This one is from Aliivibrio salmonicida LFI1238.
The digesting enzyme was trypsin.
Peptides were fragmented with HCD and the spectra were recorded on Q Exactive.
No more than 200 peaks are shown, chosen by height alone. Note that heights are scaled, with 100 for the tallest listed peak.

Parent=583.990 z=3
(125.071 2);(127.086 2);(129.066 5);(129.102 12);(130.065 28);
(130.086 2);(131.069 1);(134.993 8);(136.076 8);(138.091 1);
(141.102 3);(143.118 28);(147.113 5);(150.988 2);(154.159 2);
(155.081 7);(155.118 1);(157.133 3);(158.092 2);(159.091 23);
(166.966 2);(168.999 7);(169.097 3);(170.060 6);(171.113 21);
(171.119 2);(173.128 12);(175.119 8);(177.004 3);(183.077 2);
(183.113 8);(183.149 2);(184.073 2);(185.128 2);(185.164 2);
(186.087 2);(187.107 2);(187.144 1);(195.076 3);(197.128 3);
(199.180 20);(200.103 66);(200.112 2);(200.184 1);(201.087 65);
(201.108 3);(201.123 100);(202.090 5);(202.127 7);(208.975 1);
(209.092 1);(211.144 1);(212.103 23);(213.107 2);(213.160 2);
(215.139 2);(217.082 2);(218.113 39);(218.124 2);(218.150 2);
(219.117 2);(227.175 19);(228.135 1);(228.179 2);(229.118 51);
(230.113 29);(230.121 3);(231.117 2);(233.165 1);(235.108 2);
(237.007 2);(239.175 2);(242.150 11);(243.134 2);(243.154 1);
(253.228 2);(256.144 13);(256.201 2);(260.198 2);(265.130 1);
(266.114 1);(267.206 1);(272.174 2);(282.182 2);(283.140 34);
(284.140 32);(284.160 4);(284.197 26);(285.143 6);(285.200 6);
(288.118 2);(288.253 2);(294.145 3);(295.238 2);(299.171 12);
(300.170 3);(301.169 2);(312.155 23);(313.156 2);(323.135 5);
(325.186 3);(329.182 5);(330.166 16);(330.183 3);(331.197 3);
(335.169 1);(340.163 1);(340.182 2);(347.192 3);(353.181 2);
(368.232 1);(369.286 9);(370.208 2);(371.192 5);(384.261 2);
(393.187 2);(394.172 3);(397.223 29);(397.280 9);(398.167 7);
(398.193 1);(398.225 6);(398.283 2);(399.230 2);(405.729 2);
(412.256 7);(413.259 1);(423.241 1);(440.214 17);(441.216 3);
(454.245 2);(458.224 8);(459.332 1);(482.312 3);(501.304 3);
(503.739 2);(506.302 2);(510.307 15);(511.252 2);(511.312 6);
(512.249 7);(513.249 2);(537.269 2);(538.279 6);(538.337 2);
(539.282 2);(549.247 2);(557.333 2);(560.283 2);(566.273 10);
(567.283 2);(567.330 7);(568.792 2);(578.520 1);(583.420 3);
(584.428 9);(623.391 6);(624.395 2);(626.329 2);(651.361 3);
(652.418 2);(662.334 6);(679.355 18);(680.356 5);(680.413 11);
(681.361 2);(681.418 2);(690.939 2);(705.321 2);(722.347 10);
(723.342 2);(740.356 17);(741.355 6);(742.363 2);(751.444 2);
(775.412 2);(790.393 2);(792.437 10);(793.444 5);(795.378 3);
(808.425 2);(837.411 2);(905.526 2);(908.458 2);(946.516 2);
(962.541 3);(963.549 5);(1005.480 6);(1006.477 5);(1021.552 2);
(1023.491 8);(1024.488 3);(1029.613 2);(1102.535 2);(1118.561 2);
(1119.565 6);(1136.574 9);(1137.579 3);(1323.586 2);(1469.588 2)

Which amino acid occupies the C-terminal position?
It is alanine (A).

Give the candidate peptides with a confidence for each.
DLTQPNAPWLIIGIQA
Assignment confidence: firm

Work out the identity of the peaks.
159.091 is immonium W | 200.103 is y_2-H2O | 201.087 is y_2-NH3 | 201.123 is a_2 | 202.090 is y_2-NH3 isotope | 202.127 is a_2 isotope | 218.113 is y_2 | 219.117 is y_2 isotope | 229.118 is b_2 | 230.121 is b_2 isotope | 283.140 is PNA internal | 284.197 is IIG internal | 285.200 is IIG internal isotope | 299.171 is GIQ internal | 312.155 is b_3-H2O | 313.156 is b_3-H2O isotope | 330.166 is b_3 | 331.197 is y_3 | 340.163 is QPN internal | 370.208 is y_4-H2O | 371.192 is y_4-NH3 | 397.223 is PWL internal | 397.280 is LIIG internal | 412.256 is IGIQ internal | 413.259 is IGIQ internal isotope | 440.214 is b_4-H2O | 441.216 is b_4-H2O isotope | 458.224 is b_4 | 501.304 is y_5 | 510.307 is PWLI internal | 511.312 is PWLI internal isotope | 537.269 is b_5-H2O | 566.273 is PNAPW internal | 623.391 is PWLII internal | 624.395 is PWLII internal isotope | 679.355 is PNAPWL internal | 680.356 is PNAPWL internal isotope | 680.413 is PWLIIG internal | 681.361 is PNAPWL internal 2nd isotope | 681.418 is PWLIIG internal isotope | 722.347 is b_7-H2O | 740.356 is b_7 | 741.355 is b_7 isotope | 742.363 is b_7 2nd isotope | 837.411 is b_8 | 1005.480 is b_9-H2O | 1006.477 is b_9-H2O isotope | 1023.491 is b_9 | 1024.488 is b_9 isotope | 1118.561 is b_10-H2O | 1136.574 is b_10 | 1137.579 is b_10 isotope

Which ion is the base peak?
The peak at m/z 201.123 belongs to a_2, i.e. the first 2 residues (DL), charge 1+, minus CO.

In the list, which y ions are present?
y2, y3 and y5.